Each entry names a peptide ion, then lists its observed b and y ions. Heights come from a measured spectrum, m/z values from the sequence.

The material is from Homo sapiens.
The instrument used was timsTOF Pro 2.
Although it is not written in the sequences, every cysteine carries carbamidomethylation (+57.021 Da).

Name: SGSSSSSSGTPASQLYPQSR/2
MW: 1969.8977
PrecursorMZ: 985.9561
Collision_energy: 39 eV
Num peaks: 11
262.1510 35 y2
487.2623 100 y4
493.1889 37 b6
650.3256 25 y5
667.2529 33 b8
763.4097 27 y6
825.3221 42 b10
891.4683 7 y7
978.5003 45 y8
1080.4440 18 b13
1146.5902 30 y10

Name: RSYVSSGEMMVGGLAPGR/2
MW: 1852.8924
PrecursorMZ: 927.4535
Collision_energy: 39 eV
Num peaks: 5
329.1932 75 y3
866.4003 84 b8
988.5067 61 y10
997.4407 66 b9
1348.6348 100 y14

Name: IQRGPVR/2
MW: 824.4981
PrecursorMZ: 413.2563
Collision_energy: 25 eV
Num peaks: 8
371.2401 41 y3
398.2510 46 b3
428.2616 48 y4
455.2725 50 b4
552.3253 64 b5
584.3627 62 y5
651.3937 100 b6
712.4213 44 y6

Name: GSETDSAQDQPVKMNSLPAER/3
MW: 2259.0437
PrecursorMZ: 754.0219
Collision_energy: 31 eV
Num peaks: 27
375.1510 23 b4
472.2514 100 y4
490.1780 32 b5
577.2100 22 b6
585.3355 34 y5
621.3372 39 y11^2+
648.2471 27 b7
672.3675 21 y6
685.3665 27 y12^2+
737.8276 19 b14^2+
742.8799 29 y13^2+
776.3057 9 b8
786.4105 31 y7
794.8490 37 b15^2+
806.9092 19 y14^2+
842.4278 29 y15^2+
885.9438 22 y16^2+
891.3326 18 b9
917.4509 19 y8
943.4335 33 b18^2+
943.4573 40 y17^2+
993.9811 22 y18^2+
1019.3912 23 b10
1058.5024 31 y19^2+
1215.5125 10 b12
1241.6671 4 y11
1683.8483 4 y15

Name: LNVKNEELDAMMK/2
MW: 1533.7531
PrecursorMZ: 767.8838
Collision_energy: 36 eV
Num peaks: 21
228.1343 100 b2
278.1533 52 y2
327.2027 70 b3
409.1938 38 y3
455.2976 66 b4
480.2309 66 y4
569.3406 23 b5
595.2578 22 y5
698.3832 31 b6
708.3419 31 y6
827.4258 52 b7
837.3845 38 y7
940.5098 33 b8
966.4271 42 y8
1055.5367 23 b9
1080.4700 82 y9
1126.5739 46 b10
1208.5649 47 y10
1257.6144 39 b11
1307.6334 9 y11
1388.6549 22 b12